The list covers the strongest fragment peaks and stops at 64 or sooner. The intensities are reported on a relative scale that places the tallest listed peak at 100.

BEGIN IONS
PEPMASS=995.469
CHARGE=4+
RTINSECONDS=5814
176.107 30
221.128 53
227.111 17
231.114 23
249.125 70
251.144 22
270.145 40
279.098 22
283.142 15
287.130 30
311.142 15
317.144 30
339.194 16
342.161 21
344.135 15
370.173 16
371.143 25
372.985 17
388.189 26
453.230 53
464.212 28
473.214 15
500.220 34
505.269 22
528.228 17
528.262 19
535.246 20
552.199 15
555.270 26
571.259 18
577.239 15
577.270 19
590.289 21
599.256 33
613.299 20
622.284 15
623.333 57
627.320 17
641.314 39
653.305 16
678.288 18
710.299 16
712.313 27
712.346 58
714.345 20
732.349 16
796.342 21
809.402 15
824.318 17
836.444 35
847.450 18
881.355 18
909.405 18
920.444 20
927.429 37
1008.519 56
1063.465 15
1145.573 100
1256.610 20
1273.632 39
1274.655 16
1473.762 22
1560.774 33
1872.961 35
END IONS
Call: FTSQASATMHLPATIGDYTDFYSSLQHATNVGIMFR
How sure: 0.90
PTMs: none
Elemental formula: C177H264N46O55S2
Intensity explained: 42%
Neutral mass: 3977.847 Da
Specificity: one end was not made by the enzyme
Residues whose order the peaks leave open: F1-T2, S3-Q4, A7-Y22, S24-L25, A28-T29, N30-V31, G32-I33, M34-R36
Annotation: 221.128 a2, 231.114 b2-18, 249.125 b2, 270.145 int. PAT, 317.144 int. TSQ, 453.230 y3, 464.212 b4, 535.246 b5, 622.284 b6, 623.333 y5, 714.345 b14-17(2+), 836.444 y7, 1008.519 y9, 1145.573 y10, 1256.610 y11-17, 1273.632 y11, 1473.762 y13, 1560.774 y14

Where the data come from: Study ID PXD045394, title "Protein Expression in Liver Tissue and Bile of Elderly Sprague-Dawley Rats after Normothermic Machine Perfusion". The sample was obtained from Rattus norvegicus. Sample conditions: strain: Sprague-Dawley; material: liver tissue. Digestion was done with trypsin. The data come from impact II.